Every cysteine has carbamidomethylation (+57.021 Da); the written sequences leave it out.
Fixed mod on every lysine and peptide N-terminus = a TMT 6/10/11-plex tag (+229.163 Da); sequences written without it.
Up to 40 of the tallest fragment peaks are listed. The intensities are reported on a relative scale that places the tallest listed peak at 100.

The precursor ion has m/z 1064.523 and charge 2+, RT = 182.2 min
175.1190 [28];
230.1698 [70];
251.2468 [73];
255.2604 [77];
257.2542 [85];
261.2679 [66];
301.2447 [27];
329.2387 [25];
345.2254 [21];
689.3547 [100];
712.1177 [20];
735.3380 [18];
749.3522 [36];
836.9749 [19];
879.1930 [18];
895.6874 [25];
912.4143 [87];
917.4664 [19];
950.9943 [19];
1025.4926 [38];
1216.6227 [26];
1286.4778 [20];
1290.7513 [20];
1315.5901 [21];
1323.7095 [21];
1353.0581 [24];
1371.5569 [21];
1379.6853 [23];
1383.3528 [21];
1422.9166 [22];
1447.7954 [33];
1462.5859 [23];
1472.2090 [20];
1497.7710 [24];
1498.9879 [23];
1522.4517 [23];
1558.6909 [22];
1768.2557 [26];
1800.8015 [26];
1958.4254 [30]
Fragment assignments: y1 175.1190 | y3 345.2254 | y7 689.3547 | y9 917.4664 | y11 1216.6227 | y12 1379.6853 | b1 329.2387 | b4 749.3522 | b5 912.4143 | b6 1025.4926 | a1 301.2447 | whole tag 230.1698
First choice: VMCEYLWIDGTGEGIR
Confidence: 0.99
Not ruled out: n/a
Modifications: only the fixed ones | Theoretical neutral mass: 2127.0332 Da | Bond coverage: 8 of 15 | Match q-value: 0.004 | Neutral mass: 2127.031 Da

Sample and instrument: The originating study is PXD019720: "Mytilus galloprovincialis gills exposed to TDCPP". The biological material was derived from Mytilus galloprovincialis. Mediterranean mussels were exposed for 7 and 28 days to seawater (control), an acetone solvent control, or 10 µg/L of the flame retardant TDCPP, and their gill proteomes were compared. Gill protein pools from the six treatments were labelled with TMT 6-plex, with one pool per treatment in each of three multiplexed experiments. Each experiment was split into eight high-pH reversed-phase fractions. Recorded for this sample: run type: fraction series; material: gills; mixed conditions: control, solvent control (acetone) and TDCPP 10 µg/L at 7 and 28 days; extract: high pH reversed-phase peptide fraction; fraction: fraction 4. The peptides come from proteins digested with trypsin. Acquisition instrument: LTQ Orbitrap Elite.